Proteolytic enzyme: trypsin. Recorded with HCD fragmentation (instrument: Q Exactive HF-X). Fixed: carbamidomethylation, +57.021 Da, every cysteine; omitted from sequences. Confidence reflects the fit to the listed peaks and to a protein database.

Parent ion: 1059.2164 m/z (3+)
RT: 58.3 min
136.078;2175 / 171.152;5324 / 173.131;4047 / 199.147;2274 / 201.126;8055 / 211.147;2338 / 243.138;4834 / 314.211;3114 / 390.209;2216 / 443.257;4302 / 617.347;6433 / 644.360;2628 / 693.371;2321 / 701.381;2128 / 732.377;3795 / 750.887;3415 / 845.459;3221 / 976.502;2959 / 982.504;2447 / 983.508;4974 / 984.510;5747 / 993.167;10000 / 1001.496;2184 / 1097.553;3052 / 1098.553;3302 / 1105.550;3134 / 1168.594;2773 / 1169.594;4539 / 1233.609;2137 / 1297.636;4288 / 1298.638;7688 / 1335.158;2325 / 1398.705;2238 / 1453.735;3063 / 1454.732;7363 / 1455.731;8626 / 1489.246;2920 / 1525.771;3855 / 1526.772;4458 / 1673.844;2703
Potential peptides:
1. VVPIVHNRPIEDVN(deam)DIMQEMIDGTINGR (confidence 0.50)
2. VVPIVHN(deam)RPIEDVNDIMQEMIDGTINGR (confidence 0.30)
Observed mass: 3174.627 Da
Fragment ions, taking the likeliest candidate: a2 = 171.152 | b2 = 199.147 | b6-H2O++ = 314.211 | y6 = 617.347 | y7 = 732.377 | y8 = 845.459 | y9 = 976.502 | y26+++ = 993.167 | y10 = 1105.550 | y11 = 1233.609 | y26++ = 1489.246